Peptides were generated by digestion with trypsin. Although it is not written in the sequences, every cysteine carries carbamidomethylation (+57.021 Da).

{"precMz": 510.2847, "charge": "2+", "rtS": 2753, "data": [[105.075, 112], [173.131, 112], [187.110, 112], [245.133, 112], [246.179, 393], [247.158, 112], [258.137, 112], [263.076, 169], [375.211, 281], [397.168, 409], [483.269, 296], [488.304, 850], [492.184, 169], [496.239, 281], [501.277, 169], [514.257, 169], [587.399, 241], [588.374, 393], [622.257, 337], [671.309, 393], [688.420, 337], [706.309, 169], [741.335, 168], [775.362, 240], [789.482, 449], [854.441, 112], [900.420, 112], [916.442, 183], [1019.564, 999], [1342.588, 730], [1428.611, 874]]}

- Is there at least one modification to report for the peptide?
  None.

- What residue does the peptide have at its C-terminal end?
  Lysine (K).

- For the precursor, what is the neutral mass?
  Taking the proton mass 1.00728 off the m/z and then multiplying by 2 gives 1018.555 Da.

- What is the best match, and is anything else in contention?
  #1 ETTTVLEVK 99%

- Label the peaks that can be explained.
  246.179 y2
488.304 y4
688.420 y6
789.482 y7
514.257 b5-H2O
501.277 parent-H2O++
1019.564 parent

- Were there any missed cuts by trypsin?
  None were missed.

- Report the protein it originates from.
  Rna polymerase ii transcription elongation factor elongin/siii subunit elongin b (D915_005616, A0A4E0RBC5), residues 20 to 28.

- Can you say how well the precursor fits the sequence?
  Calculation gives m/z 510.2846, hence an error of +0.2 ppm.